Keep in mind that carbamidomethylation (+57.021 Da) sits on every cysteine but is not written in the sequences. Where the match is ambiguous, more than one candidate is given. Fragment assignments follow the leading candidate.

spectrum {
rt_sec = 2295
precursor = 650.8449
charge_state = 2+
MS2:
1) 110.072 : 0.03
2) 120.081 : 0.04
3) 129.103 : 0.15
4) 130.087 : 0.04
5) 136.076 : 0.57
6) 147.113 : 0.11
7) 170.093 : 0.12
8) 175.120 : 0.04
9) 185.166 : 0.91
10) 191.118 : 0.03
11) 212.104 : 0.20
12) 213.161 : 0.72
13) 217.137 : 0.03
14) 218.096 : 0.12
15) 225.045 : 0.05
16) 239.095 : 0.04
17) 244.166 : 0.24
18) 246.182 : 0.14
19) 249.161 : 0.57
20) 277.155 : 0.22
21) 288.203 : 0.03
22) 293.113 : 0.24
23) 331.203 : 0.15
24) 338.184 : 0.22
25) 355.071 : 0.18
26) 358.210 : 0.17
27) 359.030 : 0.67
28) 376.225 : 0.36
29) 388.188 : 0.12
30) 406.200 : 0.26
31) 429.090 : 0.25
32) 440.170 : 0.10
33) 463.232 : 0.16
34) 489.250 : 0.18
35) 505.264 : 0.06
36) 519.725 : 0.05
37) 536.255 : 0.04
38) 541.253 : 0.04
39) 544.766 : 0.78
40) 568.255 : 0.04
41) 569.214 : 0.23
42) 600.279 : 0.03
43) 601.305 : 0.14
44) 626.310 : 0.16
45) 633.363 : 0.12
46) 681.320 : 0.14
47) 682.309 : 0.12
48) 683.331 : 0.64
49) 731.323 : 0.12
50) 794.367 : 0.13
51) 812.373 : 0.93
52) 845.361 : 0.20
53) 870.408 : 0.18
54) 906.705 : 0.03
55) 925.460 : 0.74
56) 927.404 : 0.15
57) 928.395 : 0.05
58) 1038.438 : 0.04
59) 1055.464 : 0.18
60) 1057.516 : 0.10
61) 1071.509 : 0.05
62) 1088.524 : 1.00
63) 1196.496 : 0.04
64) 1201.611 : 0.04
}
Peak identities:
ion	m/z
y1 +K	147.113
y2 +P	244.166
y3 +N	358.210
y4 +M	489.250
y5 +H	626.310
y6 +G	683.331
y7 +E	812.373
y8 +I	925.460
y8^2	463.232
y9 +Y	1088.524
y9^2	544.766
y10 +L	1201.611
y10^2	601.305
b2 +VL	213.161
b3 +Y	376.225
b9	1057.516
y1-18	129.103
y1-17	130.087
y7-18	794.367
y9-17^2	536.255
a2	185.166
NP internal	212.104
LY-28 internal	249.161
LY internal	277.155
YIE-18 internal	388.188
YIE internal	406.200
GHMN internal	440.170
imm H	110.072
imm Y	136.076
Possible identities: {"VLYIEGHMNPK": "99%"}
Mods: none | Elemental formula: C59H93N15O16S | Monoisotopic mass: 1299.6645 Da | From protein: PWWP domain-containing DNA repair factor 3A (PWWP3A, Q2TAK8) | Location: 441-451 | Species: Homo sapiens | Measured neutral mass: 1299.675 Da

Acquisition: The sample was obtained from Homo sapiens. Fragmented using HCD.